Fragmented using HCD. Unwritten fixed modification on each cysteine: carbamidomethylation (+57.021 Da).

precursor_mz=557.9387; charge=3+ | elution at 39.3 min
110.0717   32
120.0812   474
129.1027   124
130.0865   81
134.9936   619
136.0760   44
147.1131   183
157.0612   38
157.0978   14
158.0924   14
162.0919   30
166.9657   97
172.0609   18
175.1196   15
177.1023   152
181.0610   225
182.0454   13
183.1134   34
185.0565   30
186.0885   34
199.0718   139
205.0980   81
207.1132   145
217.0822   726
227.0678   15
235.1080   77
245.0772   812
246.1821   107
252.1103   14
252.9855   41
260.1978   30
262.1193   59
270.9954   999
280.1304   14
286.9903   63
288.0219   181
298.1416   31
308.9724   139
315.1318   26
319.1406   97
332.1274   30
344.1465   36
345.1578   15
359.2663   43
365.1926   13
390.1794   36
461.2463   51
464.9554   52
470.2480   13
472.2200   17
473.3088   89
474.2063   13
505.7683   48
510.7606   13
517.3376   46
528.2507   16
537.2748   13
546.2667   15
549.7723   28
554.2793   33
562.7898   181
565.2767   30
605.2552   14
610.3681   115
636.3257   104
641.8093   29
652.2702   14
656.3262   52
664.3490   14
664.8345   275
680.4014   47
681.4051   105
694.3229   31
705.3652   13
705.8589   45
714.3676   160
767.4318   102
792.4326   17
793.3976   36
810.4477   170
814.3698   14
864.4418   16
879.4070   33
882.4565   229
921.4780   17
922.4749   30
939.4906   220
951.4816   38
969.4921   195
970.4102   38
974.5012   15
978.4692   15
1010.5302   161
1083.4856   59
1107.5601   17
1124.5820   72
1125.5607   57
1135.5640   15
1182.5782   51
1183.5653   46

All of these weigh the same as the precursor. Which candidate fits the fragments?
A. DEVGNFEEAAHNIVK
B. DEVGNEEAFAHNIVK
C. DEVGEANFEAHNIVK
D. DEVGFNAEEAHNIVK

DEVGFNAEEAHNIVK, candidate D. b and y ions that find a matching peak: 13 for A, 11 for B, 12 for C and 18 for D.

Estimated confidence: very strong
Assigned peaks:
147.1131	y1
246.1821	y2
359.2663	y3
473.3088	y4
610.3681	y5
681.4051	y6
810.4477	y7
939.4906	y8
470.2480	y8++
1010.5302	y9
505.7683	y9++
1124.5820	y10
562.7898	y10++
636.3257	y11++
664.8345	y12++
714.3676	y13++
245.0772	b2
344.1465	b3
129.1027	y1-H2O
130.0865	y1-NH3
792.4326	y7-H2O
921.4780	y8-H2O
461.2463	y8-H2O++
554.2793	y10-NH3++
656.3262	y12-NH3++
705.3652	y13-H2O++
705.8589	y13-NH3++
227.0678	b2-H2O
217.0822	a2
157.0978	int VG
158.0924	int NA-CO
177.1023	int GF-CO
186.0885	int NA
205.0980	int GF
252.1103	int HN
262.1193	int FN
315.1318	int NAE
319.1406	int GFN
365.1926	int HNI
390.1794	int GFNA
110.0717	immonium H
120.0812	immonium F